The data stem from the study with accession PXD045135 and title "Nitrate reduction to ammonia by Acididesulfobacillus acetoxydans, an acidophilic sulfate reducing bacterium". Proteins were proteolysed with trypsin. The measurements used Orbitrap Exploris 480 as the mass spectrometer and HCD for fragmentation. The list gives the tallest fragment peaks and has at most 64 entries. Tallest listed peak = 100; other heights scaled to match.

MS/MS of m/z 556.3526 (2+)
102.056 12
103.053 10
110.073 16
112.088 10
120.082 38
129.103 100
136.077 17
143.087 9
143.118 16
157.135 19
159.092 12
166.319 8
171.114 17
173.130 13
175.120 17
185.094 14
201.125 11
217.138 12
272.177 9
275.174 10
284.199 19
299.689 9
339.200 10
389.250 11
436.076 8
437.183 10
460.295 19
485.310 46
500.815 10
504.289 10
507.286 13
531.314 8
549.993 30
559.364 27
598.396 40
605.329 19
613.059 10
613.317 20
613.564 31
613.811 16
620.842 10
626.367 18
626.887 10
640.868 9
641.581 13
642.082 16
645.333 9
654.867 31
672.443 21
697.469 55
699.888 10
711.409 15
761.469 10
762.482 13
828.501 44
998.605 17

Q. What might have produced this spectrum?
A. LGLMVLPIGAK (0.99)

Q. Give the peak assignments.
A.
| m/z | ion |
|---|---|
| 275.17 | y3 |
| 485.31 | y5 |
| 598.40 | y6 |
| 697.47 | y7 |
| 828.50 | y8 |
| 998.61 | y10 |
| 171.11 | b2 |
| 284.20 | b3 |
| 129.10 | y1-H2O |
| 201.13 | y2-NH3 |
| 143.12 | a2 |

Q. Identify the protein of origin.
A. NADH-quinone oxidoreductase subunit M (DEACI_0896, A0A8S0Y424), residues 279 to 289.

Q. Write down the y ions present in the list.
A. y3, y5, y6, y7, y8 and y10.

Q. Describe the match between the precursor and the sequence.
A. Error +6.4 ppm vs. calculated m/z 556.3490.

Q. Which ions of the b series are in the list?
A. b2 and b3.